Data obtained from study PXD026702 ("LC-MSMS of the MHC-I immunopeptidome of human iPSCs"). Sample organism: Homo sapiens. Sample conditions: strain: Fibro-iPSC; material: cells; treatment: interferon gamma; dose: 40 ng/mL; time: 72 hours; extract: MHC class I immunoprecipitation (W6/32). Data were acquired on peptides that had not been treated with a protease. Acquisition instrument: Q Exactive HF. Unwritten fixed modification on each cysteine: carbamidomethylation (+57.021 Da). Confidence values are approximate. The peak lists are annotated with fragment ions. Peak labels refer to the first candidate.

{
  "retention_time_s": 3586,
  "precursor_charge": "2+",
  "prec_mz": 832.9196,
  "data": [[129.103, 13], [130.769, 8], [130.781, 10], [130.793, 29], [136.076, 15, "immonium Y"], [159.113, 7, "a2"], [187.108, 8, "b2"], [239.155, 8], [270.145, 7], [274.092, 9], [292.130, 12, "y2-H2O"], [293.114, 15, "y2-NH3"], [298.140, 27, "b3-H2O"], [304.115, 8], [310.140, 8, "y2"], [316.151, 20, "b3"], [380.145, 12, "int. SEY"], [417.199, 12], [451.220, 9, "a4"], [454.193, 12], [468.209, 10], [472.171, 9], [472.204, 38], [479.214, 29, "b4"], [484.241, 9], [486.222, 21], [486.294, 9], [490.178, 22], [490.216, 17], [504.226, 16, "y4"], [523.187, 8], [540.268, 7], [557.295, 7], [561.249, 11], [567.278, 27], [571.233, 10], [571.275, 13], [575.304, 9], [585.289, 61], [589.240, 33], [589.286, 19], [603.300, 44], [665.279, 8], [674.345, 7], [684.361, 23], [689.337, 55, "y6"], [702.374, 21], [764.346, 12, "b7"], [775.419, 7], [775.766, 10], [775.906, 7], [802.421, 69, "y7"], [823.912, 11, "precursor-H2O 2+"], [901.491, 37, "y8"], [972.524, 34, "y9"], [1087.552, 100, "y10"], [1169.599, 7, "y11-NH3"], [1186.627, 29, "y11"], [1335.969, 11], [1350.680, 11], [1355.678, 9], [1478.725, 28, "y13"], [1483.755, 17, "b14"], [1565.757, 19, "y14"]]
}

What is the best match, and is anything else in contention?
- VSEYVDAVLGKGHQY	99%